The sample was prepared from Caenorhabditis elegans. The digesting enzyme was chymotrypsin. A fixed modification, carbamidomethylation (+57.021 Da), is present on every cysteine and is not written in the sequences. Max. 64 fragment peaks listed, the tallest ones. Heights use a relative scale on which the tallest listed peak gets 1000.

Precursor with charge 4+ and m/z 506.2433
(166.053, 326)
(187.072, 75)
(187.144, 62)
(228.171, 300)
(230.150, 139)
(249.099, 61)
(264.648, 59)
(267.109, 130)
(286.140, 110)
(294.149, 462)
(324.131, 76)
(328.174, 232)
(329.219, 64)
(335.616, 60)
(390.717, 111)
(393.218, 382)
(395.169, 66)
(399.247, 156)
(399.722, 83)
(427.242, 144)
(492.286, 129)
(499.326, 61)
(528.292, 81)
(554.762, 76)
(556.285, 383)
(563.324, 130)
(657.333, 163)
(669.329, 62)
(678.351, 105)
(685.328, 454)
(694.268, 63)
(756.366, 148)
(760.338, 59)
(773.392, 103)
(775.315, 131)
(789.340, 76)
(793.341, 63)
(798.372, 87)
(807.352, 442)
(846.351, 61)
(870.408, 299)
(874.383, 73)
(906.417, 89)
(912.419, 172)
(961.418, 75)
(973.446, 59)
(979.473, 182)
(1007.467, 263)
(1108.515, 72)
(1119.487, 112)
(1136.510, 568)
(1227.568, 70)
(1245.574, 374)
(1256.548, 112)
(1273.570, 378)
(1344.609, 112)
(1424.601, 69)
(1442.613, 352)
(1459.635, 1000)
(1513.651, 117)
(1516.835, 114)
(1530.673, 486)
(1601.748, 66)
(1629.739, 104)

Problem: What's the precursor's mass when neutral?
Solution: The value is 2020.944 Da, the product of (m/z − 1.00728) and 4.

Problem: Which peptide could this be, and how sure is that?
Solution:
  GNRVEEANHEHADAVVKM[Oxidation] | 0.99

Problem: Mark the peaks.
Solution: y1 166.053, y2 294.149, y3 393.218, y4 492.286, y5 563.324, y6 678.351, b3 328.174, b4 427.242, b5 556.285, b6 685.328, b7 756.366, b8 870.408, b9 1007.467, b10 1136.510, b11 1273.570, b12 1344.609, b13 1459.635, b14 1530.673, b15 1629.739, y2-CH4SO 230.150, y3-CH4SO 329.219, y5-CH4SO 499.326, b10-NH3 1119.487, b11-NH3 1256.548, b13-NH3 1442.613, b14-NH3 1513.651, a4 399.247, a5 528.292, a6 657.333, a9 979.473, a10 1108.515, a11 1245.574, a15 1601.748, AD internal 187.072, VK internal 228.171, HE-H2O internal 249.099, HE internal 267.109, DAV internal 286.140, HAD internal 324.131, HADA internal 395.169

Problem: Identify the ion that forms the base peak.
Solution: Assignment for m/z 1459.635: b13, i.e. the first 13 residues (GNRVEEANHEHAD), charge 1+.